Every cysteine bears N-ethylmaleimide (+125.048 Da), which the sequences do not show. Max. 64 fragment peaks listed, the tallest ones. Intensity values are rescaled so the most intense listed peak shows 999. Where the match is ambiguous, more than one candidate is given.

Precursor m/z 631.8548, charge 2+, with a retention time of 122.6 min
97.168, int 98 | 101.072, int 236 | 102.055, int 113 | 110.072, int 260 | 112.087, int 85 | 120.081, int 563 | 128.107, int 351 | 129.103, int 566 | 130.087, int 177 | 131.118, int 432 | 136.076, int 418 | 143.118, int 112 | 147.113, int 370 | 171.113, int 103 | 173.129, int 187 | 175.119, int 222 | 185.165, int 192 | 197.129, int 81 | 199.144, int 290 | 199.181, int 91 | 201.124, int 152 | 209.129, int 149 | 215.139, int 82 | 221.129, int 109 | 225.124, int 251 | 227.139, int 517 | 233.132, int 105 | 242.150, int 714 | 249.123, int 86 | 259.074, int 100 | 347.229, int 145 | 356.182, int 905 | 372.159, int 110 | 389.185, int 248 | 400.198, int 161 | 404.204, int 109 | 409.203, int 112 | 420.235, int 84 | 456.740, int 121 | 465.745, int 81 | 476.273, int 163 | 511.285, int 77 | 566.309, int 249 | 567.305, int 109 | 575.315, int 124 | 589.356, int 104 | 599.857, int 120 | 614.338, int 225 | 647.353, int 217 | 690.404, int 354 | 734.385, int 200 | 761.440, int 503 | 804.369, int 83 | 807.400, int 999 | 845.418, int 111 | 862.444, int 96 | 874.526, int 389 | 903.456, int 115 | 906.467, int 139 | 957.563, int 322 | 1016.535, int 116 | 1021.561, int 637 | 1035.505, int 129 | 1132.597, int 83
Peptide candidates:
- LQM(ox)LATIESIK [99%]
PTMs: oxidation on M3; Formula: C55H99N13O18S; Calculated mass: 1261.6952 Da; Precursor mass error: -0.1 ppm; Observed mass: 1261.695 Da; Order not fixed by the main ion series: S9-I10
Assigned peaks:
101.072,imm(Q)
102.055,imm(E)
129.103,y1-H2O+
130.087,y1-NH3+
147.113,y1+
225.124,b2-NH3+
242.150,b2+
347.229,y3+
372.159,b3-NH3+
389.185,b3+
476.273,y4+
511.285,y9++
566.309,y10-H2O++
575.315,y10++
589.356,y5+
599.857,precursor-CH4SO++
690.404,y6+
761.440,y7+
874.526,y8+
957.563,y9-CH4SO+
1021.561,y9+
1132.597,y10-NH3+

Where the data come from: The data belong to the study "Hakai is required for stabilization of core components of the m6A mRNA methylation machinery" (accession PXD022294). The sample comes from Drosophila melanogaster. Sample details: strain: S2R+; material: cells; genotype: control knockdown (lacZ dsRNA). The protease used was trypsin. The mass spectrometer used was Q Exactive Plus, with HCD as the fragmentation method.